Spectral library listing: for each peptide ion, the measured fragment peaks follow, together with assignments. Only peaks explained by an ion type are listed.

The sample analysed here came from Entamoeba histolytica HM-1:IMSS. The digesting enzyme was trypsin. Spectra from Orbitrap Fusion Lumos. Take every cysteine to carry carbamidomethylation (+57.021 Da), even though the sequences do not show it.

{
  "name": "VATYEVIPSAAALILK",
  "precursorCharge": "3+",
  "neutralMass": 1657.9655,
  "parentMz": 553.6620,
  "ions": [[157.0972, 15, "internal-PS-CO"], [167.0816, 5, "internal-PS-H2O"], [171.1127, 14, "b2"], [185.0920, 18, "internal-PS"], [201.1235, 5, "internal-EV-CO"], [214.1195, 3, "internal-AAA"], [229.1183, 8, "internal-EV"], [237.1236, 19, "internal-TY-CO"], [238.1190, 7, "internal-PSA-H2O"], [242.1864, 3, "y2-H2O"], [254.1500, 8, "b3-H2O"], [256.1294, 6, "internal-PSA"], [256.1655, 7, "internal-AAL"], [260.1963, 13, "y2"], [265.1186, 18, "internal-TY"], [272.1602, 9, "b3"], [293.1129, 26, "internal-YE"], [298.2123, 3, "internal-ALI"], [301.1517, 5, "internal-SAAA"], [318.1443, 8, "internal-ATY-H2O"], [327.1659, 12, "internal-PSAA"], [327.2025, 11, "internal-AAAL"], [336.1561, 3, "internal-ATY"], [342.2021, 4, "internal-EVI"], [369.2500, 6, "internal-AALI"], [373.2800, 12, "y3"], [376.1512, 6, "internal-TYE-H2O"], [392.1813, 22, "internal-YEV"], [394.1610, 25, "internal-TYE"], [398.2036, 17, "internal-PSAAA"], [407.2300, 4, "a4"], [417.2135, 6, "b4-H2O"], [435.2249, 4, "b4"], [442.2843, 78, "y9^2+"], [465.1983, 21, "internal-ATYE"], [486.3656, 10, "y4"], [493.2293, 17, "internal-TYEV"], [511.2870, 48, "internal-PSAAAL"], [536.2694, 8, "a5"], [546.2547, 28, "b5-H2O"], [557.4014, 11, "y5"], [564.2656, 45, "b5"], [628.4399, 21, "y6"], [635.3389, 6, "a6"], [645.3243, 24, "b6-H2O"], [663.3334, 18, "b6"], [699.4756, 28, "y7"], [758.4082, 5, "b7-H2O"], [768.4948, 5, "y8-H2O"], [786.5074, 52, "y8"], [865.5480, 16, "y9-H2O"], [883.5602, 100, "y9"], [996.6501, 2, "y10"], [1224.7618, 2, "y12"]]
}
How sure: 0.99

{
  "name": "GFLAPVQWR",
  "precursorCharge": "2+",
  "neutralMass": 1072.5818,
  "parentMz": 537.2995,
  "ions": [[120.0806, 25, "imm F"], [157.1333, 4, "internal-LA-CO"], [158.0921, 2, "y1-NH3"], [169.1334, 5, "internal-PV-CO"], [175.1188, 7, "y1"], [177.1021, 33, "a2"], [185.1283, 3, "internal-LA"], [197.1285, 4, "internal-PV"], [205.0971, 35, "b2"], [233.1653, 1, "internal-FL-CO"], [261.1599, 1, "internal-FL"], [300.1701, 1, "b3-H2O"], [318.1809, 29, "b3"], [325.1866, 5, "internal-PVQ"], [343.1924, 24, "y5^2+"], [344.1708, 1, "y2-NH3"], [361.1981, 4, "y2"], [378.7116, 3, "y6^2+"], [389.2184, 3, "b4"], [472.2298, 2, "y3-NH3"], [489.2566, 9, "y3"], [511.2659, 1, "internal-PVQW"], [588.3240, 7, "y4"], [668.3510, 4, "y5-NH3"], [685.3768, 100, "y5"], [739.3895, 1, "y6-NH3"], [756.4137, 36, "y6"], [869.4977, 15, "y7"]]
}
How sure: 0.99

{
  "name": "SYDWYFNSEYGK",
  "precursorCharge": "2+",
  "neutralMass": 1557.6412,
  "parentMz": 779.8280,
  "ions": [[159.0916, 37, "imm W"], [186.1235, 3, "y2-H2O"], [187.1079, 1, "y2-NH3"], [202.0823, 3, "internal-NS"], [204.1343, 13, "y2"], [217.0820, 2, "internal-SE"], [223.1078, 100, "a2"], [251.1027, 21, "b2"], [262.1194, 2, "internal-FN"], [274.1187, 14, "internal-DW-CO"], [279.0974, 7, "internal-YD"], [283.1440, 2, "internal-YF-CO"], [302.1136, 13, "internal-DW"], [311.1393, 3, "internal-YF"], [322.1552, 4, "internal-WY-CO"], [331.1225, 2, "internal-NSE"], [348.1194, 2, "b3-H2O"], [349.1519, 2, "internal-FNS"], [350.1511, 3, "internal-WY"], [366.1296, 29, "b3"], [367.1977, 19, "y3"], [380.1471, 1, "internal-SEY"], [425.1821, 2, "internal-YFN"], [465.1774, 5, "internal-YDW"], [478.2293, 2, "y4-H2O"], [494.1884, 2, "internal-NSEY"], [496.2405, 6, "y4"], [512.2155, 1, "internal-YFNS"], [524.2151, 4, "a4"], [534.1985, 2, "b4-H2O"], [552.2094, 4, "b4"], [565.2640, 1, "y5-H2O"], [583.2721, 11, "y5"], [612.2483, 1, "internal-DWYF"], [680.2878, 3, "y6-NH3"], [697.3155, 16, "y6"], [715.2682, 1, "b5"], [826.3771, 1, "y7-H2O"], [827.3562, 2, "y7-NH3"], [844.3832, 31, "y7"], [990.4269, 2, "y8-NH3"], [1007.4460, 28, "y8"], [1193.5255, 9, "y9"], [1290.5408, 1, "y10-H2O"], [1308.5521, 12, "y10"]]
}
How sure: 0.99

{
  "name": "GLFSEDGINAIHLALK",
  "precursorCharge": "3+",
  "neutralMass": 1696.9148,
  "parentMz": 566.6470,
  "ions": [[171.1127, 57, "b2"], [242.1862, 8, "y2-H2O"], [260.1968, 92, "y2"], [286.1398, 7, "internal-DGI"], [299.1736, 7, "internal-INA"], [302.0984, 10, "internal-EDG"], [318.1815, 13, "b3"], [322.1876, 14, "internal-AIH"], [331.2338, 28, "y3"], [332.1093, 13, "internal-SED"], [389.1306, 21, "internal-SEDG"], [435.2712, 18, "internal-AIHL"], [436.2305, 10, "internal-NAIH"], [440.2747, 10, "y8^2+"], [444.3177, 28, "y4"], [479.1782, 7, "internal-FSED"], [525.3261, 17, "y10^2+"], [581.3764, 57, "y5"], [582.8403, 17, "y11^2+"], [638.3558, 7, "y12-H2O^2+"], [638.8555, 8, "y12-H2O^2+ isotope"], [647.3618, 15, "y12^2+"], [682.3669, 9, "y13-NH3^2+"], [690.8755, 29, "y13^2+"], [694.4606, 34, "y6"], [764.4080, 11, "y14^2+"], [765.4961, 39, "y7"], [862.5151, 8, "y8-NH3"], [879.5402, 100, "y8"], [992.6292, 9, "y9"], [1049.6458, 28, "y10"], [1164.6722, 34, "y11"], [1293.7141, 8, "y12"]]
}
How sure: 0.99

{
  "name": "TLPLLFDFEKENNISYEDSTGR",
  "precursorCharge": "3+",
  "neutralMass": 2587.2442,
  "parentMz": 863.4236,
  "ions": [[187.1440, 65, "a2"], [215.1388, 24, "b2"], [420.2201, 24, "y4"], [535.2485, 13, "y5"], [664.2915, 15, "y6"], [756.8503, 14, "y13^2+"], [821.3733, 9, "y14^2+"], [827.3495, 25, "y7"], [894.9085, 12, "y15^2+"], [914.3849, 100, "y8"], [952.4175, 12, "y16^2+"], [1017.4367, 9, "y17-NH3^2+"], [1027.4614, 15, "y9"], [1082.4951, 20, "y18^2+"], [1187.5637, 39, "y20^2+"], [1255.5459, 20, "y11"], [1384.6005, 25, "y12"]]
}
How sure: 0.99